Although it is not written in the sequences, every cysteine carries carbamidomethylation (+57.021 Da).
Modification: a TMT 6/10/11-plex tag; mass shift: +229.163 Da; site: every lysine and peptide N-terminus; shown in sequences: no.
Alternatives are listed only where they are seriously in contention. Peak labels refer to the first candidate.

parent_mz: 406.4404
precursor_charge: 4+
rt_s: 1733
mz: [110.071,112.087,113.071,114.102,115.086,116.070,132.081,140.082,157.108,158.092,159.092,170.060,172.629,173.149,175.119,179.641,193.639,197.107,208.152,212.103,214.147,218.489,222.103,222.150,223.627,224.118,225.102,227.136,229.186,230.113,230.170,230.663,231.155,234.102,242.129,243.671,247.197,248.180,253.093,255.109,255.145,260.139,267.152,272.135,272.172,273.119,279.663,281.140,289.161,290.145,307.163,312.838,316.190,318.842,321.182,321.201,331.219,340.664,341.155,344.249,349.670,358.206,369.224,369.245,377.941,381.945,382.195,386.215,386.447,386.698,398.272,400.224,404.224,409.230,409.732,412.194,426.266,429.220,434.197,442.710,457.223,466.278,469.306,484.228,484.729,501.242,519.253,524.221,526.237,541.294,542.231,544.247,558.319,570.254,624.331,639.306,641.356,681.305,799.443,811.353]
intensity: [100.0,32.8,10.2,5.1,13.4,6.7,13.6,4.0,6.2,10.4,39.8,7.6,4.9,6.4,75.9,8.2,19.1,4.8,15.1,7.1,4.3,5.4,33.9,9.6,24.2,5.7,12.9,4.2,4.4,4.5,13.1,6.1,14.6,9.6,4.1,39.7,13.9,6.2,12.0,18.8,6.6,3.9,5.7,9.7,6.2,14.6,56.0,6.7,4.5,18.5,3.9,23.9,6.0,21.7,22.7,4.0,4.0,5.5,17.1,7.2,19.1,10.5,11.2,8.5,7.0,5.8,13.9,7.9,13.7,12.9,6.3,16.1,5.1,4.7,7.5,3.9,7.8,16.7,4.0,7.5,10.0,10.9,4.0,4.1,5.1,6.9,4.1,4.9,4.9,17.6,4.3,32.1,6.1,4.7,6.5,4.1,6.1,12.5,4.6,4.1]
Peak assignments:
  175.119 y1
  290.145 y2
  223.627 y3++
  281.140 y4++
  349.670 y5++
  442.710 y6++
  193.639 b1++
  222.150 b2++
  558.319 b3
  279.663 b3++
  157.108 y1-H2O
  158.092 y1-NH3
  272.135 y2-H2O
  273.119 y2-NH3
  429.220 y3-NH3
  544.247 y4-NH3
  681.305 y5-NH3
  340.664 y5-H2O++
  341.155 y5-NH3++
  434.197 y6-NH3++
  484.228 y7-H3PO4++
  570.254 y9-H3PO4++
  426.266 b2-NH3
  541.294 b3-NH3
  641.356 b4-H3PO4
  321.182 b4-H3PO4++
  381.945 prec-H3PO4++++
  253.093 int. HD
  524.221 int. HDRD
  110.071 imm H
  112.087 imm R-NH3
  159.092 imm W
  230.170 whole tag
Candidate sequences: {"RGDT(ph)WHDRDR": "99%"}
Elemental formula: C61[13C]4H101N23[15N]O23P; Matched intensity: 52%; Bond coverage: 9 of 9; Protein: Nuclear RNA export factor 1 (NXF1, Q9UBU9); Location: 82-91; Precursor neutral mass: 1621.732 Da

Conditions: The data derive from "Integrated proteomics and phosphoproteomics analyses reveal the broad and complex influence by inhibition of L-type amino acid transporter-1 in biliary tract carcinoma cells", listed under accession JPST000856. The origin of the sample is Homo sapiens. The protein sample was treated with trypsin for digestion. Data acquired on Q Exactive.